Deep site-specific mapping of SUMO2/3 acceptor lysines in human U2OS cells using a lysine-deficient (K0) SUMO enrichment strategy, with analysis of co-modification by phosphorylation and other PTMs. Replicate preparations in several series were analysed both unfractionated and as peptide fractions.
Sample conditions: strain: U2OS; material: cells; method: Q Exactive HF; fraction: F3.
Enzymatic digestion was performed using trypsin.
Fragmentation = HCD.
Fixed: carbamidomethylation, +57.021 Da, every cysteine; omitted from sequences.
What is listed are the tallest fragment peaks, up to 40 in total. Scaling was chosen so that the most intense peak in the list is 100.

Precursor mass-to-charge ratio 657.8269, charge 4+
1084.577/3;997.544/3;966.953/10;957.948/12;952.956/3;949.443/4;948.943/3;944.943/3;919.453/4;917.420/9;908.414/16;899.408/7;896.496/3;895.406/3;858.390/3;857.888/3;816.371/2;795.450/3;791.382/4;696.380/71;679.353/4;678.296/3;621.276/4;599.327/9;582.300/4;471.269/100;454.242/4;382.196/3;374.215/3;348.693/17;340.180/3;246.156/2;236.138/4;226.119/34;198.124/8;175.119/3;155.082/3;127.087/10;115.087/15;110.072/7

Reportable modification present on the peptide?
Nope.

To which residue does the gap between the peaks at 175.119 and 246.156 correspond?
Peak-to-peak difference 71.037; matches alanine (A), residue mass 71.037.

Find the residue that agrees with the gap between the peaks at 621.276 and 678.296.
The gap comes to 57.020. The residue that fits is glycine (G), residue mass 57.021.

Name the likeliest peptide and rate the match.
GPNQSHGIGTASWNHSTTVPQPQAR, probability 0.99

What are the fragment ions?
110.07 immonium H, 127.09 a2, 155.08 b2, 175.12 y1, 198.12 int(PQ-CO), 226.12 int(PQ), 236.14 y4++, 246.16 y2, 340.18 y6-NH3++, 348.69 y6++, 374.22 y3, 454.24 y4-NH3, 471.27 y4, 582.30 y5-NH3, 599.33 y5, 621.28 b6, 678.30 b7, 679.35 y6-NH3, 696.38 y6, 791.38 b8, 795.45 y7, 816.37 b16++, 857.89 b17-H2O++, 858.39 b17-H2O++ isotope, 896.50 y8, 908.41 b18-H2O++, 917.42 b18++, 919.45 y17++, 949.44 b10, 957.95 b19-H2O++, 966.95 b19++, 997.54 y9, 1084.58 y10

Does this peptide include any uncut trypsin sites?
Missed sites: 0.

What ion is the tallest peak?
Assignment for m/z 471.269: y4, i.e. the last 4 residues (PQAR), charge 1+.